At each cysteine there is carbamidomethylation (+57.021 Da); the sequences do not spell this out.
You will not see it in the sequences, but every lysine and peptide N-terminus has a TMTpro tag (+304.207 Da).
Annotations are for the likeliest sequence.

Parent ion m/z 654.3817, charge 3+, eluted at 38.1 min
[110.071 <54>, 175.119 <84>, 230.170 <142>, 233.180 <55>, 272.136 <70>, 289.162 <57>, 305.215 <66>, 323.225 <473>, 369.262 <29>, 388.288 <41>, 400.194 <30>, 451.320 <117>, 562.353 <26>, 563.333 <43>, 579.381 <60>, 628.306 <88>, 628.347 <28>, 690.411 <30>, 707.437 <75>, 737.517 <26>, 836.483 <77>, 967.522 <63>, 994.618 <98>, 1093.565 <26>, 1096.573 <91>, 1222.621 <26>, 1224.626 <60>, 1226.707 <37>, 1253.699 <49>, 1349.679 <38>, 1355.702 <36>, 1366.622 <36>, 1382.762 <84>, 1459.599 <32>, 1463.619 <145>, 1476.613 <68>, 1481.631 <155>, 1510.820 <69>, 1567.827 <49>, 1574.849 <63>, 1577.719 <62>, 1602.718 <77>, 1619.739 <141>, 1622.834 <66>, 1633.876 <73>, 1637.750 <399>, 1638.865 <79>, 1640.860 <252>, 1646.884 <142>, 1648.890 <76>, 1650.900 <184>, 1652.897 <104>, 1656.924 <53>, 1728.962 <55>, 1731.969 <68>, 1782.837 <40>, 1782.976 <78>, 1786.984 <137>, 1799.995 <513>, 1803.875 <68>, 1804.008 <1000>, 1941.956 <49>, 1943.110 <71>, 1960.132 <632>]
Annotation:
| m/z | ion |
|---|---|
| 305.22 | whole tag |
| 369.26 | b1++ |
| 451.32 | y1 |
| 562.35 | y2-NH3 |
| 563.33 | b4++ |
| 579.38 | y2 |
| 690.41 | y3-NH3 |
| 707.44 | y3 |
| 737.52 | b1 |
| 836.48 | y4 |
| 967.52 | y5 |
| 994.62 | b3 |
| 1096.57 | y6 |
| 1224.63 | y7 |
| 1382.76 | b6 |
| 1510.82 | b7 |
Hits:
1. KQEMEQQK [90%]
Modified residues: only the fixed ones; Error: -0.0 ppm; Backbone bonds with an ion: 7 of 7; Source protein: Bardet-Biedl syndrome 9 (Bbs9, A0A1B0GWY0); Taxon: Rattus norvegicus; Residues whose order the peaks leave open: none

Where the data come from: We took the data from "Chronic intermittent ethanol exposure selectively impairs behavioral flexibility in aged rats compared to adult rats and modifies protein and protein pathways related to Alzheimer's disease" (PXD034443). The origin of the sample is Rattus norvegicus. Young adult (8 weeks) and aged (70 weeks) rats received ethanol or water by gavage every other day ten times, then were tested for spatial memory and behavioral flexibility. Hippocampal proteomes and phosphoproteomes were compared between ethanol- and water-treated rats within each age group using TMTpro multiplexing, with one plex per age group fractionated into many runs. Recorded for this sample: material: hippocampus; time: young adult (8 weeks old at start); tmt mix: ethanol gavage and water gavage rats; fraction: 5. Enzyme used for proteolysis: trypsin. Spectra were acquired on Q Exactive HF.